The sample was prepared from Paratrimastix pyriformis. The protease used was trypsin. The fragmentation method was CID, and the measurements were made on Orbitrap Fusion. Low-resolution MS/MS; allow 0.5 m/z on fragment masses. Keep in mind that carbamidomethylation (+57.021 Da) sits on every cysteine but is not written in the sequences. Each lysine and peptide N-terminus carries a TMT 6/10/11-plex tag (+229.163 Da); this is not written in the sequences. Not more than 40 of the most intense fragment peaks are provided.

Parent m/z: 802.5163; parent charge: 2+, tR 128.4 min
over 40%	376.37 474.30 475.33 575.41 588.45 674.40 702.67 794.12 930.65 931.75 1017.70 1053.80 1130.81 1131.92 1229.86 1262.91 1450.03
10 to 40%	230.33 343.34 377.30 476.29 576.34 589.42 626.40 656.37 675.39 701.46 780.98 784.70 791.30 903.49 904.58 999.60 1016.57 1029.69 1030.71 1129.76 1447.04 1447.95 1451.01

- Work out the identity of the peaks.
  376.37 → y1 +K
475.33 → y2 +V
588.45 → y3 +I
701.46 → y4 +L
930.65 → y6 +QT
1029.69 → y7 +V
1130.81 → y8 +T
343.34 → b1 +L
474.30 → b2 +M
575.41 → b3 +T
674.40 → b4 +V
903.49 → b6 +QT
1016.57 → b7 +L
1129.76 → b8 +I
656.37 → b4-H2O
999.60 → b7-NH3
377.30 → y1 isotope
476.29 → y2 isotope
576.34 → b3 isotope
1131.92 → y8 isotope

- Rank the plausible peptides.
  {"LMTVQTLIVK": 0.99}

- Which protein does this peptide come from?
  non-specific serine/threonine protein kinase (PAPYR_7445, A0ABQ8UD33), residues 810 to 819.

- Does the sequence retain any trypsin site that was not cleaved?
  No site was missed.

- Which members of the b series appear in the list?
  b1, b2, b3, b4, b6, b7 and b8.